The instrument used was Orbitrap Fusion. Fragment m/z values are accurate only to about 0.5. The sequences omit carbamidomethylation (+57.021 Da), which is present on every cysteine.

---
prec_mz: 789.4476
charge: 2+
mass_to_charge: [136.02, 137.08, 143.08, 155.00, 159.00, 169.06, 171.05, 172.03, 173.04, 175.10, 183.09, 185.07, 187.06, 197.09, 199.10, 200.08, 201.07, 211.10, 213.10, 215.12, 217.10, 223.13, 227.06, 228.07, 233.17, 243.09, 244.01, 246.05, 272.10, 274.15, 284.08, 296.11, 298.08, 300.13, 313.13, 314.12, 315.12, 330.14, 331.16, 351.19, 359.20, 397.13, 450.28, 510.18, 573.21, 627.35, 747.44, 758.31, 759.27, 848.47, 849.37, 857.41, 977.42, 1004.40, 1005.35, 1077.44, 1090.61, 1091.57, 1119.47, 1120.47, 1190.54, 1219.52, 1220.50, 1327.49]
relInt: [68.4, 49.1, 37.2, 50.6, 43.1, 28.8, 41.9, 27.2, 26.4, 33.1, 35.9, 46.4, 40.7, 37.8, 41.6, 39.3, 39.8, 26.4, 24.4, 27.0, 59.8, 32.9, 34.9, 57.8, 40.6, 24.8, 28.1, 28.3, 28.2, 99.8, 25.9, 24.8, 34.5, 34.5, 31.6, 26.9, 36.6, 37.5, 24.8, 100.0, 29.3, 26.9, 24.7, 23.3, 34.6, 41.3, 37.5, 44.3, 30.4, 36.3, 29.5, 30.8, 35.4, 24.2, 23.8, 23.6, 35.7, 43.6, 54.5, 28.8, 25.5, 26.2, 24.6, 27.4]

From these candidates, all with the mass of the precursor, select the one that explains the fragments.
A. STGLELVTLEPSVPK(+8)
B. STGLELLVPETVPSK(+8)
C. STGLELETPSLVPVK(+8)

Answer: C (STGLELETPSLVPVK(+8)). b and y ions matched in the spectrum: 7 for A, 6 for B and 10 for C.

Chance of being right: 0.99
Assigned peaks:
155.00  y1+
171.05  b2-H2O+
228.07  b3-H2O+
246.05  b3+
351.19  y3+
359.20  b4+
450.28  y4+
747.44  y7+
848.47  y8+
977.42  y9+
1090.61  y10+
1219.52  y11+
1220.50  y11+ 13C